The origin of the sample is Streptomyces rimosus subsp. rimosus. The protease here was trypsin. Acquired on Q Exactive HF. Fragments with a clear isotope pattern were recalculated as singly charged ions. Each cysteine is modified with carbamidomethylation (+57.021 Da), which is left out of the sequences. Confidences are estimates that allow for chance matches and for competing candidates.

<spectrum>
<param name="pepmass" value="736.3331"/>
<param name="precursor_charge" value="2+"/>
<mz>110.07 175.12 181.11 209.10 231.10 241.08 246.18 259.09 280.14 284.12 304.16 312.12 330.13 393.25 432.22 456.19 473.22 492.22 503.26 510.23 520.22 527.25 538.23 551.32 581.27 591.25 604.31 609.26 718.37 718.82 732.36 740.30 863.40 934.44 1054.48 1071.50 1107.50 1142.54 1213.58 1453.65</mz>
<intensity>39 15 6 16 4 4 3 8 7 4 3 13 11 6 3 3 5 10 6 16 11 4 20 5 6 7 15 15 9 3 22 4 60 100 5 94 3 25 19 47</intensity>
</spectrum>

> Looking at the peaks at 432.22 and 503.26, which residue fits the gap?
Delta = 71.04; match: alanine (A) (residue mass 71.04).

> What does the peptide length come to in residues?
13 amino acid residues.

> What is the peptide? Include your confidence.
EEAAHAMQTAQER (very strong)

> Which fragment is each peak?
imm. H at 110.07, y1 at 175.12, int. AH-CO at 181.11, int. AH at 209.10, a2 at 231.10, b2-H2O at 241.08, b2 at 259.09, int. AAH at 280.14, y2 at 304.16, b3-H2O at 312.12, b3 at 330.13, y3 at 432.22, y4 at 503.26, a5 at 510.23, b5-H2O at 520.22, y9-H2O 2+ at 527.25, b5 at 538.23, a6 at 581.27, b6-H2O at 591.25, y5 at 604.31, b6 at 609.26, y6 at 732.36, b7 at 740.30, y7 at 863.40, y8 at 934.44, y9-NH3 at 1054.48, y9 at 1071.50, y10 at 1142.54, y11 at 1213.58

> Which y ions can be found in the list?
y1, y2, y3, y4, y5, y6, y7, y8, y9, y10 and y11.

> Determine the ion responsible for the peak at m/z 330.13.
At m/z 330.13: b3, corresponding to the first 3 residues (EEA), charge 1+.

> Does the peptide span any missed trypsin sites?
No missed sites.

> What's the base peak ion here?
For m/z 934.44, the assignment is y8: the last 8 residues (AMQTAQER), charge 1+.